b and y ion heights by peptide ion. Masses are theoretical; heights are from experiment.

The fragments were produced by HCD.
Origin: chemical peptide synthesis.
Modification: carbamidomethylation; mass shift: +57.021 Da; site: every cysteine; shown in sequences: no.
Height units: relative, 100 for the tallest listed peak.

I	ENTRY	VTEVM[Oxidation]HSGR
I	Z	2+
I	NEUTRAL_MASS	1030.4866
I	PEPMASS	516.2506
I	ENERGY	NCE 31
#m/z	intensidade (%)	atribuição
175.119	9	y1
201.123	19	b2
232.140	15	y2
319.172	45	y3
330.166	60	b3
351.671	49	y6^2+
416.193	21	y7^2+
456.231	22	y4
466.716	100	y8^2+
603.267	41	y5
702.335	35	y6
800.361	27	b7
831.378	36	y7
932.425	21	y8
//

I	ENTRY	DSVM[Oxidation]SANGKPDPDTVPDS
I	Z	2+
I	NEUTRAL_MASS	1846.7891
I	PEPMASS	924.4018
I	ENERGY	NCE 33
#m/z	intensidade (%)	atribuição
203.066	4	b2
221.077	7	y2
302.135	8	b3
318.130	100	y3
417.198	3	y4
449.170	9	b4
778.304	3	b8
906.399	3	b9
1118.478	7	b11
1127.521	3	y11
1241.564	3	y12
1312.602	2	y13
1431.606	3	b14
1530.674	8	b15
//

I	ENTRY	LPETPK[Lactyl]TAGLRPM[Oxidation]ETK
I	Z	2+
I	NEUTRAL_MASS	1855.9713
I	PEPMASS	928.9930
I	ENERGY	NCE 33
#m/z	intensidade (%)	atribuição
147.113	14	y1
211.144	47	b2
248.160	18	y2
340.187	48	b3
441.234	56	b4
621.291	12	y5
708.879	62	y12^2+
738.403	9	b6
759.403	21	y13^2+
777.392	9	y6
872.451	50	y15^2+
947.498	25	y8
1018.535	28	y9
1119.583	36	y10
1236.695	14	b11
1319.699	16	y11
1416.752	100	y12
1517.799	11	y13
1646.842	14	y14
//

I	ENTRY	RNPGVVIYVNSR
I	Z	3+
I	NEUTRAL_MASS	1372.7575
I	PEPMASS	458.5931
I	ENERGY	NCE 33
#m/z	intensidade (%)	atribuição
175.119	40	y1
213.116	4	b4^2+
262.151	3	y2
262.651	3	b5^2+
271.151	8	b2
312.185	1	b6^2+
319.666	2	y5^2+
376.194	26	y3
425.226	31	b4
475.262	48	y4
524.294	80	b5
623.362	72	b6
638.326	100	y5
736.446	21	b7
751.410	42	y6
850.478	7	y7
899.510	2	b8
//

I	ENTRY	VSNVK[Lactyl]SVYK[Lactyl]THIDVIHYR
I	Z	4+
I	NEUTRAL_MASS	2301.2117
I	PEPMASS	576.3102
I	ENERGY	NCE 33
#m/z	intensidade (%)	atribuição
175.119	14	y1
187.108	28	b2
238.124	5	y3^2+
294.666	2	y4^2+
300.671	2	b5^2+
301.151	29	b3
338.182	14	y2
344.200	2	y5^2+
351.526	1	y8^3+
385.209	1	y9^3+
400.219	11	b4
401.714	1	y6^2+
451.914	3	y10^3+
458.256	2	y7^2+
475.241	33	y3
506.268	11	y11^3+
526.785	18	y8^2+
539.282	2	b13^3+
539.291	2	y12^3+
568.302	4	y13^3+
577.309	25	y9^2+
588.325	18	y4
600.335	9	b5
635.007	14	y14^3+
668.030	1	y15^3+
677.367	39	y10^2+
687.394	22	y5
710.041	1	b17^3+
758.899	100	y11^2+
802.421	45	y6
808.420	39	b13^2+
808.433	39	y12^2+
851.949	80	y13^2+
857.954	2	b14^2+
915.505	39	y7
952.007	30	y14^2+
1001.541	4	y15^2+
1052.564	31	y8
1064.557	2	b17^2+
1153.611	40	y9
1353.727	7	y10
1516.791	4	y11
//

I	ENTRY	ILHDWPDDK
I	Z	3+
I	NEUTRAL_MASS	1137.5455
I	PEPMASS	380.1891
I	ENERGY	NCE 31
#m/z	intensidade (%)	atribuição
147.113	100	y1
189.087	3	y3^2+
227.175	24	b2
237.613	25	y4^2+
240.134	1	b4^2+
262.140	77	y2
364.234	14	b3
377.167	32	y3
381.700	5	b6^2+
456.696	61	y7^2+
474.219	84	y4
479.261	34	b4
513.238	39	y8^2+
660.299	21	y5
665.341	25	b5
775.326	21	y6
877.420	1	b7
912.385	3	y7
1025.469	1	y8
//